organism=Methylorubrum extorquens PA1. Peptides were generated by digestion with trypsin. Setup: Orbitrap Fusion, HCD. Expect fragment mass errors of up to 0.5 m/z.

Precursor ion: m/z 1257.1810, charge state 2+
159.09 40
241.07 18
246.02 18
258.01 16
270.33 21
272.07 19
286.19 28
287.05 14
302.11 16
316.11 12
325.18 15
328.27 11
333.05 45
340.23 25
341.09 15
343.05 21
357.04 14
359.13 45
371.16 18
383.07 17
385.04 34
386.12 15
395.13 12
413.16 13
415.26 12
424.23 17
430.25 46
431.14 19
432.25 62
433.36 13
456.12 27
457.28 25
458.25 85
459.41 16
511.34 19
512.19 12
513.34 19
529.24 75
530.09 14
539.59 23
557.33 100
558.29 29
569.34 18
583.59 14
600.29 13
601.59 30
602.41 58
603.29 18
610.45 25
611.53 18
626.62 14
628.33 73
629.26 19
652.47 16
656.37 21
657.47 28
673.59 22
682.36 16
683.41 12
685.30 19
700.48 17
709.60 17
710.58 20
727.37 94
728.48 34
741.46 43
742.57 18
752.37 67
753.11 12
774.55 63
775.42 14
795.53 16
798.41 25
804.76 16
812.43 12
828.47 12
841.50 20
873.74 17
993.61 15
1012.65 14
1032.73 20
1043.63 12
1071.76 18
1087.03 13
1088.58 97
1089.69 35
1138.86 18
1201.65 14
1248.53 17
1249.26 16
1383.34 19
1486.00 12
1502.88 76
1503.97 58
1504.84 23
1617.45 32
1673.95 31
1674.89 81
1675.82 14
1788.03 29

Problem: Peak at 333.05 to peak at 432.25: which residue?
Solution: The gap equals 99.20 and corresponds to valine (V), which has a residue mass of 99.07.

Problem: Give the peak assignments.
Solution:
y3	333.05
y4	432.25
y6	602.41
y8	774.55
y12	1088.58
y13	1201.65
y13^2	601.59
y16	1502.88
y16^2	752.37
y18	1673.95
b3	272.07
b4	458.25
b5	557.33
b6	656.37
b7	727.37
y4-NH3	415.26
b10-H2O	993.61
a4	430.25
a8	812.43
imm W	159.09
y4 isotope	433.36
b4 isotope	459.41
b5 isotope	558.29
y6 isotope	603.29
b7 isotope	728.48
y8 isotope	775.42
y12 isotope	1089.69
y16 isotope	1503.97

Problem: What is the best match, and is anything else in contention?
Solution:
#1 VGDWVVAIGNPFGLGGTVTAGIVSAR: confident, 99%

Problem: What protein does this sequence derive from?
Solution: Probable periplasmic serine endoprotease DegP-like (degP, A0A1P8QMN7), residues 196 to 221; it is shared, with other genes numbering 1.

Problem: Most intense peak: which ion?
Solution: The peak at m/z 557.33 is b5: the first 5 residues (VGDWV), charge 1+.